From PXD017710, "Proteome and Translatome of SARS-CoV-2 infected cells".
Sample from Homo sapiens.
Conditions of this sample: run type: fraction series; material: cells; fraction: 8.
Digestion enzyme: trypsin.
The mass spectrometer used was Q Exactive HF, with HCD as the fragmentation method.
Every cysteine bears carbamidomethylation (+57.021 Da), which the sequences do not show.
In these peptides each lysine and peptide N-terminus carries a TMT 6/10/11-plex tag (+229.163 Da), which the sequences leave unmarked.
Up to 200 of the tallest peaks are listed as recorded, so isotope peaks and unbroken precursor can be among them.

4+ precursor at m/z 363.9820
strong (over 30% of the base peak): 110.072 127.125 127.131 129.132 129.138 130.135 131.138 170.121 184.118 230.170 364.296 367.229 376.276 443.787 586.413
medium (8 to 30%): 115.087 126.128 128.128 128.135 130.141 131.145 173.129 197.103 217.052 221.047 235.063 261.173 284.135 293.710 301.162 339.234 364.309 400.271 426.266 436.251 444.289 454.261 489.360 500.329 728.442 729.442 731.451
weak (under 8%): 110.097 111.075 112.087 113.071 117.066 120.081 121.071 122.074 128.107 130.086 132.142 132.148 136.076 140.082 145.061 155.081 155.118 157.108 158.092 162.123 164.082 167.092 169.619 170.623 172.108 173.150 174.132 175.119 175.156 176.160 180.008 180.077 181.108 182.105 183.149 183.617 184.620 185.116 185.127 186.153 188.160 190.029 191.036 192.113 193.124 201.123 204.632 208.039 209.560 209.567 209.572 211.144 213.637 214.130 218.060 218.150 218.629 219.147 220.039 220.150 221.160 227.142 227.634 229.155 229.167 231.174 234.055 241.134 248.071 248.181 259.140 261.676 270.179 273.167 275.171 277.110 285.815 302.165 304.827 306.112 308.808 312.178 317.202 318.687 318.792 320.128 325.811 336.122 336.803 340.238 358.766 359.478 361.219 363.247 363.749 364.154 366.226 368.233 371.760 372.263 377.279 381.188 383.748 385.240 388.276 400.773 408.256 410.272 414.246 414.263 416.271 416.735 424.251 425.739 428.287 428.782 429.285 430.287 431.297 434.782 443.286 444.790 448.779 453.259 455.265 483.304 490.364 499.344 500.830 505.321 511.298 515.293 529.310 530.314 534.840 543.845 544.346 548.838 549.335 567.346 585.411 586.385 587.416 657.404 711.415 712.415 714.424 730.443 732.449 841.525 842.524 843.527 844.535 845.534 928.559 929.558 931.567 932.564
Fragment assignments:
376.276,y1 +K
489.360,y2 +L
586.413,y3 +P
293.710,y3++
371.760,y4++ +R
400.271,y5++ +G
443.787,y6++ +S
500.329,y7++ +L
543.845,y8++ +S
367.229,b1 +H
184.118,b1++
454.261,b2 +S
227.634,b2++
567.346,b3 +L
434.782,y6-H2O++
534.840,y8-H2O++
436.251,b2-H2O
218.629,b2-H2O++
549.335,b3-H2O
275.171,b3-H2O++
318.687,b4-H2O++
425.739,b6-NH3++
339.234,a1
426.266,a2
359.478,parent-H2O++++
117.066,int SG-CO
145.061,int SG
173.129,int SL-CO
183.149,int PL-CO
201.123,int SL
211.144,int PL
214.130,int GR
301.162,int SGR
414.246,int LSGR
110.072,imm H
112.087,imm R-NH3
230.170,intact tag
126.128,reporter
127.125,reporter
127.131,reporter
128.128,reporter
128.135,reporter
129.132,reporter
129.138,reporter
130.135,reporter
130.141,reporter
131.138,reporter
131.145,reporter
111.075,imm H isotope
132.142,reporter isotope
132.148,reporter isotope
174.132,int SL-CO isotope
184.620,b1++ isotope
231.174,intact tag isotope
302.165,int SGR isotope
340.238,a1 isotope
368.233,b1 isotope
372.263,y4++ isotope
377.279,y1 isotope
400.773,y5++ isotope
444.289,y6++ isotope
444.790,y6++ 2nd isotope
455.265,b2 isotope
490.364,y2 isotope
500.830,y7++ isotope
544.346,y8++ isotope
587.416,y3 isotope
Best hit: HSLSGRPLK - 99%
Mass error: +0.7 ppm | Share of listed intensity explained: 61% | Bonds covered: 8 of 8 | Order not shown by the fragments: none